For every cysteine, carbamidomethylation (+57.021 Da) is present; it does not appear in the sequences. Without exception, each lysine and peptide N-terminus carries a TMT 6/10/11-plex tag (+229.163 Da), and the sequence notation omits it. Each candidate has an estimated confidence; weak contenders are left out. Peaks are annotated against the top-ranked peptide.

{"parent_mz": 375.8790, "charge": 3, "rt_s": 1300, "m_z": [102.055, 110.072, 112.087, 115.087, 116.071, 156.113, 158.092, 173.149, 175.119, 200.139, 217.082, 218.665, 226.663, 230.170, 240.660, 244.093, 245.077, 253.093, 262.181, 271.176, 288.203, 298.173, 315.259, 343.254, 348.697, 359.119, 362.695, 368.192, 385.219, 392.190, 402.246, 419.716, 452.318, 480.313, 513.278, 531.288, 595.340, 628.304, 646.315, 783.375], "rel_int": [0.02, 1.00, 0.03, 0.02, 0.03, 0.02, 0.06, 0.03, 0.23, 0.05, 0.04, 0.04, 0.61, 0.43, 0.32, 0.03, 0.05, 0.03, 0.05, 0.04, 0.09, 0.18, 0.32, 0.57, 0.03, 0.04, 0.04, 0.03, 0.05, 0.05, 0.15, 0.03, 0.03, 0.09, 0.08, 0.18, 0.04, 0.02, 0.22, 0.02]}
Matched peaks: 110.072 -> imm H | 343.254 -> b1+ | 230.170 -> tag ion | 240.660 -> b2++ | 315.259 -> a1+ | 175.119 -> y1+ | 646.315 -> y5+ | 531.288 -> y4+ | 298.173 -> b3++ | 402.246 -> y3+ | 288.203 -> y2+ | 480.313 -> b2+ | 513.278 -> y4-H2O+ | 158.092 -> y1-NH3+ | 392.190 -> y6++ | 385.219 -> y3-NH3+ | 245.077 -> DE internal | 271.176 -> y2-NH3+ | 362.695 -> b4++ | 595.340 -> b3+ | 359.119 -> DEN internal | 217.082 -> DE-CO internal | 253.093 -> HD internal | 112.087 -> imm R-NH3 | 419.716 -> b5++ | 452.318 -> a2+ | 244.093 -> EN internal | 102.055 -> imm E | 628.304 -> y5-H2O+ | 783.375 -> y6+
Possible sequences:
* IHDENLR, probability 0.99
PTMs: only the fixed ones
Molecular formula: C45[13C]4H81N14[15N]O15
Error: +0.9 ppm
Intensity explained: 83%
Bond coverage: 6 of 6
Observed mass: 1124.615 Da
Stretches of unproven order: none

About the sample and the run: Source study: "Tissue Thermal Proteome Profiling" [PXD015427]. The sample was taken from Rattus norvegicus. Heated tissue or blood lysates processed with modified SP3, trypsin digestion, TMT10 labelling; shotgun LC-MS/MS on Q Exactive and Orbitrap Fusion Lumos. The proteins had been digested by trypsin. Fragmentation was carried out by HCD.